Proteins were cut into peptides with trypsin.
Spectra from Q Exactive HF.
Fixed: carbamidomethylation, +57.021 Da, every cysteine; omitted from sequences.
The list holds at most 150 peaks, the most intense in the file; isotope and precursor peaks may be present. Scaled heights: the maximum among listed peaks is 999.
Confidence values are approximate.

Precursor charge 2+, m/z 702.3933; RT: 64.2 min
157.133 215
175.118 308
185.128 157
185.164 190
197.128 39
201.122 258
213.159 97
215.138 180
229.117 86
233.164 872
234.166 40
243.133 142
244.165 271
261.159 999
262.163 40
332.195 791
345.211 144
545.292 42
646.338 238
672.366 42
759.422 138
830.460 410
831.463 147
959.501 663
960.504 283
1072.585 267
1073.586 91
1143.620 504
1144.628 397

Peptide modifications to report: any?
No, there is none to report.

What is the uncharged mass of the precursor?
The m/z less the proton mass (1.00728), all multiplied by 2, is 1402.772 Da.

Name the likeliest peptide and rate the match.
LFAIEALTAETPK
Confidence: near certain, 99%
Runners-up: -

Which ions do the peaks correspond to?
- 157.133: internal AI-CO
- 185.128: internal AI
- 197.128: internal LT-H2O
- 215.138: internal LT
- 233.164: a2
- 234.166: a2 13C
- 243.133: internal IE
- 244.165: y2
- 261.159: b2
- 262.163: b2 13C
- 332.195: b3
- 345.211: y3
- 545.292: y5
- 646.338: y6
- 759.422: y7
- 830.460: y8
- 831.463: y8 13C
- 959.501: y9
- 960.504: y9 13C
- 1072.585: y10
- 1073.586: y10 13C
- 1143.620: y11
- 1144.628: y11 13C